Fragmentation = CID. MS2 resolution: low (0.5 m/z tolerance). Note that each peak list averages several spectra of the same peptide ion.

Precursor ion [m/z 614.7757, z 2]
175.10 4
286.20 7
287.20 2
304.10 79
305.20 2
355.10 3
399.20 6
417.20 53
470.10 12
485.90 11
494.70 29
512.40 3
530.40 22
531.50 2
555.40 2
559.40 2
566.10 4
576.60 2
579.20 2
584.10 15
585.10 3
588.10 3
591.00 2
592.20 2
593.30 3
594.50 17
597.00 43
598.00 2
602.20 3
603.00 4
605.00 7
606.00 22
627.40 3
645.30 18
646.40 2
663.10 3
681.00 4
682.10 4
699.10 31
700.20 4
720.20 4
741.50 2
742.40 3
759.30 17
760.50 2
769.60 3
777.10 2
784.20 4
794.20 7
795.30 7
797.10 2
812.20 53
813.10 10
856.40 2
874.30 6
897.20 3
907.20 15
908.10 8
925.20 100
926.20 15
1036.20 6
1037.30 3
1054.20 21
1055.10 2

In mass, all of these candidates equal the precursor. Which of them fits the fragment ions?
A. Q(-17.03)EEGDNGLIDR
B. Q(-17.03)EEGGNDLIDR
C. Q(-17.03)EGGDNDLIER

Selected: C, Q(-17.03)EGGDNDLIER.

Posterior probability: 99%
Peaks accounted for: [(175.10, "y1"), (304.10, "y2"), (355.10, "b4"), (399.20, "y3-H2O"), (417.20, "y3"), (470.10, "b5"), (485.90, "y9-H2O 2+"), (494.70, "y9 2+"), (530.40, "y4"), (531.50, "y4 isotope"), (566.10, "b6-H2O"), (584.10, "b6"), (585.10, "b6 isotope"), (606.00, "prec-H2O 2+"), (627.40, "y5-H2O"), (645.30, "y5"), (646.40, "y5 isotope"), (699.10, "b7"), (700.20, "b7 isotope"), (759.30, "y6"), (784.20, "a8"), (794.20, "b8-H2O"), (812.20, "b8"), (813.10, "b8 isotope"), (874.30, "y7"), (907.20, "b9-H2O"), (908.10, "b9-H2O isotope"), (925.20, "b9"), (926.20, "b9 isotope"), (1054.20, "b10"), (1055.10, "b10 isotope")]